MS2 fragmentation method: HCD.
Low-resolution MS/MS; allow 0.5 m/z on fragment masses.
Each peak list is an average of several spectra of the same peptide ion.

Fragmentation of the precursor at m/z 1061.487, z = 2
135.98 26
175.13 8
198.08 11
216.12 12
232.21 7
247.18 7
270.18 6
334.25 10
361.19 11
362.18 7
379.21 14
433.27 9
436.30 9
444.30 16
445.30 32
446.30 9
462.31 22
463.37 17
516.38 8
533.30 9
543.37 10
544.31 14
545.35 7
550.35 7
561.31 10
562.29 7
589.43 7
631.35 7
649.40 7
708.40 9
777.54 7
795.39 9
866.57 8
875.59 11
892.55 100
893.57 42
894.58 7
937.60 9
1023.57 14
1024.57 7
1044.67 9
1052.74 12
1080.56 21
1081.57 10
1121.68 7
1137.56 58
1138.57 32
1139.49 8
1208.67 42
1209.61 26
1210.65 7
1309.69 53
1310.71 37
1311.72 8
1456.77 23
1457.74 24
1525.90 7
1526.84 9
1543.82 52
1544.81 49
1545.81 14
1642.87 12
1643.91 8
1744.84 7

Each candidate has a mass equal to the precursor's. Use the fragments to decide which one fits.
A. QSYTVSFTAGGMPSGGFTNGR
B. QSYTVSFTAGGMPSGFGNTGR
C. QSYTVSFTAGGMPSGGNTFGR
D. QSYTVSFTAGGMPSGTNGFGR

D, namely QSYTVSFTAGGMPSGTNGFGR. Compare the matched b and y ions: 15 for A, 15 for B, 15 for C and 17 for D.

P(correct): 0.99
Fragment ions: 892.55 y9; 1137.56 y12; 1309.69 y14; 1543.82 y16; 1544.81 y16 iso1; 1208.67 y13; 893.57 y9 iso1; 1310.71 y14 iso1; 1138.57 y12 iso1; 1209.61 y13 iso1; 1457.74 y15 iso1; 1456.77 y15; 462.31 b4-18; 1080.56 y11; 1023.57 y10; 379.21 b3 or y3; 1052.74 parent-18(2+); 216.12 b2; 1642.87 y17; 875.59 y9-17; 198.08 b2-18; 361.19 b3-18 or y3-18; 561.31 b5-18; 436.30 y4; 795.39 y8 or b7-18; 1526.84 y16-17; 533.30 y5-17; 708.40 y7; 175.13 y1; 1643.91 y17 iso1; 232.21 y2; 1525.90 y16-18; 777.54 y8-18; 649.40 b6-17; 550.35 y5